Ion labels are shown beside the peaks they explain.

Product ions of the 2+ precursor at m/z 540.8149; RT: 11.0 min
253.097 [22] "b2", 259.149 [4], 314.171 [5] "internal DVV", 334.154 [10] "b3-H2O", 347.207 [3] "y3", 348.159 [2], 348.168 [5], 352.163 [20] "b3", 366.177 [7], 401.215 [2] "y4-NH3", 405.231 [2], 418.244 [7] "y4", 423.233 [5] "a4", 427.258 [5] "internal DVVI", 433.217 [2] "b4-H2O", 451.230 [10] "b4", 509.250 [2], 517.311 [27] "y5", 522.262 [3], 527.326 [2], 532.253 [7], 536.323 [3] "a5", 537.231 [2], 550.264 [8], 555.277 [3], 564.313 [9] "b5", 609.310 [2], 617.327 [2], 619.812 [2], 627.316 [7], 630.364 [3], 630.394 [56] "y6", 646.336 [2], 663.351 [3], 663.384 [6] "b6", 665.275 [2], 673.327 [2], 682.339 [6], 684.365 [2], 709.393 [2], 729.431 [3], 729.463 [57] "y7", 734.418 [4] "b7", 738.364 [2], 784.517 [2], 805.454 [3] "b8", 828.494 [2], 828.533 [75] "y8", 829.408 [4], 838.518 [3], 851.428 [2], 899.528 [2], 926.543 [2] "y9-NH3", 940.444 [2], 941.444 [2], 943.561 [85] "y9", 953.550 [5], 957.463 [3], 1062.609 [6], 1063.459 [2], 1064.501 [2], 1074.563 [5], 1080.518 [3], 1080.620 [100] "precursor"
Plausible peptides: {"HDVVIVAATR": 0.99}
Modifications: none | Molecular formula: C47H81N15O14 | Calculated mass: 1079.6087 Da | Error: +6.0 ppm | Cleavages seen: 8 of 9

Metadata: For digestion, trypsin was used. Tandem mass spectra were obtained on timsTOF Pro.